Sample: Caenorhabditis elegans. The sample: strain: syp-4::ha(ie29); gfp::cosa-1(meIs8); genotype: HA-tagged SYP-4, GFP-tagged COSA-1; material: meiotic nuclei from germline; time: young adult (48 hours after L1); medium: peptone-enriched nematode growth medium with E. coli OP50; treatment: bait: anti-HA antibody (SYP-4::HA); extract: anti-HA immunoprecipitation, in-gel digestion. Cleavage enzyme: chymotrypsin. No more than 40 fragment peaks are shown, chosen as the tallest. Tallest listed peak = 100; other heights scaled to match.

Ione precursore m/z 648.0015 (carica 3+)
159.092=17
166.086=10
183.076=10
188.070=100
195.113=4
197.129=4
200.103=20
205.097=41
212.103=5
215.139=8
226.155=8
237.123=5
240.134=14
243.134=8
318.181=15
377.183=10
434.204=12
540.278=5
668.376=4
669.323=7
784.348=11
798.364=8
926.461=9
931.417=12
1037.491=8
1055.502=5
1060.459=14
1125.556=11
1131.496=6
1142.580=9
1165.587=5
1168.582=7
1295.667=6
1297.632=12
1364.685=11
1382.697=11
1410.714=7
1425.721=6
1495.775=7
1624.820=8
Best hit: AQKPKNAEEEKELELW, probability 90%
Mods: none; Molecular formula: C86H136N22O29; Calculated monoisotopic mass: 1940.9844 Da; Precursor error: -0.9 ppm; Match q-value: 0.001; Protein match: WD_REPEATS_REGION domain-containing protein (CELE_F49D11.10, A7DT40); Organism: Caenorhabditis elegans; Measured neutral mass: 1940.983 Da; Order taken from the database: A1-Q2, K3-E10, K11-E12
Marked peaks:
159.092: imm. W
183.076: b2-NH3
200.103: b2
205.097: y1
318.181: y2
540.278: int. PKNAE
669.323: int. PKNAEE
1125.556: b10
1364.685: b12-H2O
1382.697: b12
1495.775: b13
1624.820: b14